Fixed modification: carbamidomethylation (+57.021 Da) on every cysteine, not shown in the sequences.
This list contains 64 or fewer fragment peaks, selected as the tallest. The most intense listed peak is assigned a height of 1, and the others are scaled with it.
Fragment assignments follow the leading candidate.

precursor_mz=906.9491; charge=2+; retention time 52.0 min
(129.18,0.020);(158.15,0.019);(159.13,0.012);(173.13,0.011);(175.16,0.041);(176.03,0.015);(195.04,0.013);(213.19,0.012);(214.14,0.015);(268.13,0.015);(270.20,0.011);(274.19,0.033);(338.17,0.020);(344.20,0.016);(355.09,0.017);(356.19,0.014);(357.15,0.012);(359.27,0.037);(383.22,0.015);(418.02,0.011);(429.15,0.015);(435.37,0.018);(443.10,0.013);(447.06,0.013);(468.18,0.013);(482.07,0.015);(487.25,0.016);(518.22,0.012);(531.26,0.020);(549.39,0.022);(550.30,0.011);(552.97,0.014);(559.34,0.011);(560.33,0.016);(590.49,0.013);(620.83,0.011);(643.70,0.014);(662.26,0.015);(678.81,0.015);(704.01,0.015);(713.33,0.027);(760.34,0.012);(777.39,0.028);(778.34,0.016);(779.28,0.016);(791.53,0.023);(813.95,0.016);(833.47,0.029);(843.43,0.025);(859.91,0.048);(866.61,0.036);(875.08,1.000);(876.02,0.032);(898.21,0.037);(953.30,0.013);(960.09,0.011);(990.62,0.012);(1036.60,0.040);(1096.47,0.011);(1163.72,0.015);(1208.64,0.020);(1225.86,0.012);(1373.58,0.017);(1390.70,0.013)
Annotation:
175.16	y(1)
359.27	y(3)
777.39	b(7)
129.18	a(1)
898.21	prec-H2O^2
778.34	b(7) iso1
Candidate peptides:
1. RM(+15.99)SLTGDYLSAQDALR (confidence 0.90)
Chemical formula: C75H125N23O27S | Precursor mass error: +0.0 ppm | Cleavages seen: 3 of 15 | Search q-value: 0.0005 | Precursor neutral mass: 1811.884 Da

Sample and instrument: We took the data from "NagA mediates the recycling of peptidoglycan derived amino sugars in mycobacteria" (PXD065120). Sample organism: Mycolicibacterium smegmatis. Digestion enzyme: trypsin. The peptides were measured on Orbitrap Fusion. Fragment m/z values are accurate only to about 0.5.